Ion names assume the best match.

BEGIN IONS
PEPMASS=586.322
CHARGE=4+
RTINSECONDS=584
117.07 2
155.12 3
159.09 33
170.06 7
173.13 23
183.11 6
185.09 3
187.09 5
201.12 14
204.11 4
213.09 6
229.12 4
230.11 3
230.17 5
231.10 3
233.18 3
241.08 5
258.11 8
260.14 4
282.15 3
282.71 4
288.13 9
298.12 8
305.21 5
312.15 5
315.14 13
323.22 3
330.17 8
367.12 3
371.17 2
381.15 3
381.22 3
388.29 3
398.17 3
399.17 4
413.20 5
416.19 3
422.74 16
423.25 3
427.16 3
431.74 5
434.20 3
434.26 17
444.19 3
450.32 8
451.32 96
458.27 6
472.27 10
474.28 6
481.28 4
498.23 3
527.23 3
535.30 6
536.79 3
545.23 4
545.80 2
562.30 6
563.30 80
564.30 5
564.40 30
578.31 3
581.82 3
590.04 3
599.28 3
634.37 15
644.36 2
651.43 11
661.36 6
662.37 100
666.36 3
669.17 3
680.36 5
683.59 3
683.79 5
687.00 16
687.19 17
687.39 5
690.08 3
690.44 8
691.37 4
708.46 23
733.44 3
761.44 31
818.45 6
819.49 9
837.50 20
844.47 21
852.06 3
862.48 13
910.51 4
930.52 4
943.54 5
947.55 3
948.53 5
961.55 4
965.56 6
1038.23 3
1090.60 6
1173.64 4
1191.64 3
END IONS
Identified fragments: 451.32 = y1; 564.40 = y2; 282.71 = y2^2+; 651.43 = y3; 708.46 = y4; 837.50 = y5; 965.56 = y6; 691.37 = y9^2+; 434.26 = b1; 563.30 = b2; 662.37 = b3; 761.44 = b4; 862.48 = b5; 961.55 = b6; 1090.60 = b7; 1191.64 = b8; 690.44 = y4-H2O; 819.49 = y5-H2O; 947.55 = y6-H2O; 948.53 = y6-NH3; 474.28 = y6-H2O^2+; 644.36 = b3-H2O; 844.47 = b5-H2O; 943.54 = b6-H2O; 1173.64 = b8-H2O; 535.30 = a2; 634.37 = a3; 733.44 = a4; 581.82 = precursor-H2O^4+; 173.13 = int. VT-CO; 183.11 = int. VT-H2O; 201.12 = int. VT; 213.09 = int. ET-H2O; 229.12 = int. EV; 230.11 = int. QE-CO; 231.10 = int. ET; 258.11 = int. QE; 260.14 = int. TW-CO; 288.13 = int. TW; 312.15 = int. TVE-H2O; 315.14 = int. WQ; 330.17 = int. TVE; 416.19 = int. TWQ; 444.19 = int. WQE; 545.23 = int. ETWQ; 159.09 = imm(W); 305.21 = cleaved tag
Candidate peptides: {"[TMTpro]-EEVVTVETWQEGSLK[TMTpro]": "firm"}
Calculated mass: 2341.2662 Da
Intensity explained: 74%
Cleavages seen: 14 of 14
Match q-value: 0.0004
Protein match: Glutathione S-transferase P (GSTP1, P09211)
Residues: 31-45
Neutral mass: 2341.259 Da

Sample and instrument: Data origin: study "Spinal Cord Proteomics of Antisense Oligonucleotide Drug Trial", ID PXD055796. The sample material stems from Homo sapiens. The sample: run type: fraction series; material: spinal cord tissue; extract: high-pH reversed-phase peptide fraction; fraction: 58. Proteins were cut into peptides with trypsin. Spectra from Orbitrap Astral, fragmentation method HCD.